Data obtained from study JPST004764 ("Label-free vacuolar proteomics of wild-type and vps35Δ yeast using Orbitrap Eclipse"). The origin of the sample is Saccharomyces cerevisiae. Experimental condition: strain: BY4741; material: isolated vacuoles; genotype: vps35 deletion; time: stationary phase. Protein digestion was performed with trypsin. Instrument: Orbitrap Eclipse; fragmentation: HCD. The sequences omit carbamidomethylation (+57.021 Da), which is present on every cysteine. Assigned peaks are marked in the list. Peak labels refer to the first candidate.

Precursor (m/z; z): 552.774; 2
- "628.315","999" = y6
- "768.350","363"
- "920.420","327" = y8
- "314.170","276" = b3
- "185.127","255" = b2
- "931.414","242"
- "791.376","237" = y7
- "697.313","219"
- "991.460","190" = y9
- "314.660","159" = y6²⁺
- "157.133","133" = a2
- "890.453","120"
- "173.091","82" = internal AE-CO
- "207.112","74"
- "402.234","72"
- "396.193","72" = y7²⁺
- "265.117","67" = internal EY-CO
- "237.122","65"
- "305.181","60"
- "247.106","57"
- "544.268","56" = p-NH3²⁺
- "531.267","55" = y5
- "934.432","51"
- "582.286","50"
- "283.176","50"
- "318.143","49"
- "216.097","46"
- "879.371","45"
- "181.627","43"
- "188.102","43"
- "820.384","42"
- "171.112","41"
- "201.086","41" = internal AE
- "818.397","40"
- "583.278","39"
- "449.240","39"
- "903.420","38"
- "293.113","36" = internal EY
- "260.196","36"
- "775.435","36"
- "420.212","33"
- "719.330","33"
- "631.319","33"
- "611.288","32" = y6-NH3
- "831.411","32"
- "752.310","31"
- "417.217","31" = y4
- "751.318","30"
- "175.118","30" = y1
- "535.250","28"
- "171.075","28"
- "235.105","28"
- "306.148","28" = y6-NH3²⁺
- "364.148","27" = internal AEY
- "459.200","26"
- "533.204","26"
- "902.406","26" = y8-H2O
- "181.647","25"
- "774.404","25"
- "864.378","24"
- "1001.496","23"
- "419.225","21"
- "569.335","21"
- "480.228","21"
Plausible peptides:
* IAEYPNGQGR [0.99]
Formula: C47H73N15O16; Calculated monoisotopic mass: 1103.5360 Da; Intensity explained: 56%; Precursor neutral mass: 1103.533 Da; Residues whose order the peaks leave open: G7-G9